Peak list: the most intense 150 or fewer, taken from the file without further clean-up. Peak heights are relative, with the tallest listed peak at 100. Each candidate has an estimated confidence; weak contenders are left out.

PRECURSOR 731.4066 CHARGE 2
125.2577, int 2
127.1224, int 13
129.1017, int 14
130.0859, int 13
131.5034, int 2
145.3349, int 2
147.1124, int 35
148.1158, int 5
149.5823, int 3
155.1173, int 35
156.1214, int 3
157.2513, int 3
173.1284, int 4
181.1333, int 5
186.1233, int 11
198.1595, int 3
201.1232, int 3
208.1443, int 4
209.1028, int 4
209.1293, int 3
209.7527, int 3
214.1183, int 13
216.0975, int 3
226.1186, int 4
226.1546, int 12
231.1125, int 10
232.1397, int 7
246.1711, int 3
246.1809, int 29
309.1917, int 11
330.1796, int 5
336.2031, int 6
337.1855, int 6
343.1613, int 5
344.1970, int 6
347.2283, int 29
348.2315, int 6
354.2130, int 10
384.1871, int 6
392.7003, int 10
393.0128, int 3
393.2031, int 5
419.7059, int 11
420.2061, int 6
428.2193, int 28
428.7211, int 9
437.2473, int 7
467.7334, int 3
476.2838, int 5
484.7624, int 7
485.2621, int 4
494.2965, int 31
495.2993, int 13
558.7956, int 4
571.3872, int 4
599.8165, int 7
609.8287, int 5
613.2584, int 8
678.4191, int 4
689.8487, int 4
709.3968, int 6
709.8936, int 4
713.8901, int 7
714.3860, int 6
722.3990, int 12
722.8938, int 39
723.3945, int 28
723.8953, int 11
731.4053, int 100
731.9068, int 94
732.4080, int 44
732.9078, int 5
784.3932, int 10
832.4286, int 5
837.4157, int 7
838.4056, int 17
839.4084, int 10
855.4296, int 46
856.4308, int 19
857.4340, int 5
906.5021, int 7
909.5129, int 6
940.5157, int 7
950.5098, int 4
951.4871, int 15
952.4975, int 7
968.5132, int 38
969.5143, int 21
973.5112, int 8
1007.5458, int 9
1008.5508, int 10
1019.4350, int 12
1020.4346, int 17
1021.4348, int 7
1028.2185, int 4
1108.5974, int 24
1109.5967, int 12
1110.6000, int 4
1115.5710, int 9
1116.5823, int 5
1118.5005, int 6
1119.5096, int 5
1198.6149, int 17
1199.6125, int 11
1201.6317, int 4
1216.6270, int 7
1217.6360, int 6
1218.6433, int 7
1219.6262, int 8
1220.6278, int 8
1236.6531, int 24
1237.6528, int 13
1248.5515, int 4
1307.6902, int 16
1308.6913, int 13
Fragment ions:
y1 147.11
y2 246.18
y3 347.23
y4 494.30
y6 678.42
y8 906.50
y9 1007.55
y10 1108.60
y11 1236.65
y12 1307.69
b1 155.12
b2 226.15
b3 354.21
b7 784.39
b7++ 392.70
b8 855.43
b8++ 428.22
b9 968.51
b9++ 484.76
b11 1216.63
y1-H2O 129.10
y1-NH3 130.09
y4-H2O 476.28
y11-H2O 1218.64
y11-NH3 1219.63
y11-H2O++ 609.83
b2-H2O 208.14
b2-NH3 209.13
b3-H2O 336.20
b3-NH3 337.19
b4-H2O 437.25
b7-NH3++ 384.19
b8-H2O 837.42
b8-NH3 838.41
b8-NH3++ 419.71
b9-H2O 950.51
b9-NH3 951.49
b11-H2O 1198.61
b11-H2O++ 599.82
a1 127.12
a2 198.16
a9 940.52
p-H2O++ 722.40
p-NH3++ 722.89
p++ 731.41
TV-CO internal 173.13
TV internal 201.12
TN internal 216.10
y1 M+1 148.12
b1 M+1 156.12
y3 M+1 348.23
b7++ M+1 393.20
b8-NH3++ M+1 420.21
b8++ M+1 428.72
b9++ M+1 485.26
y4 M+1 495.30
p-NH3++ M+1 723.39
p-NH3++ M+2 723.90
p++ M+1 731.91
p++ M+2 732.41
p++ M+3 732.91
b8-NH3 M+1 839.41
b8 M+1 856.43
b8 M+2 857.43
b9-NH3 M+1 952.50
b9 M+1 969.51
y9 M+1 1008.55
y10 M+1 1109.60
y10 M+2 1110.60
b11-H2O M+1 1199.61
b11 M+1 1217.64
y11-NH3 M+1 1220.63
y11 M+1 1237.65
y12 M+1 1308.69
Possible sequences:
  [Delta:H(2)C(2)]-KAQTTNNAIFTVK (prob. 90%)
Calculated monoisotopic mass: 1460.7987 Da
Precursor mass error: -0.1 ppm
Intensity explained: 82%
Cleavages seen: 11 of 12
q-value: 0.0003
Species: Flavobacterium johnsoniae
Order not fixed by the main ion series: none

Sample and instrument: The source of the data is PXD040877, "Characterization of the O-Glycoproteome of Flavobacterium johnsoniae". The sample was taken from Flavobacterium johnsoniae UW101. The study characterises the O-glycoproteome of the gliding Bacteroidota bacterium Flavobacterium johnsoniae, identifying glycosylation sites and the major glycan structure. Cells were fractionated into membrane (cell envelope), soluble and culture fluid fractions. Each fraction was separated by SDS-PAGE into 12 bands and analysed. The protease used was trypsin. Acquisition was done on Orbitrap Fusion Lumos.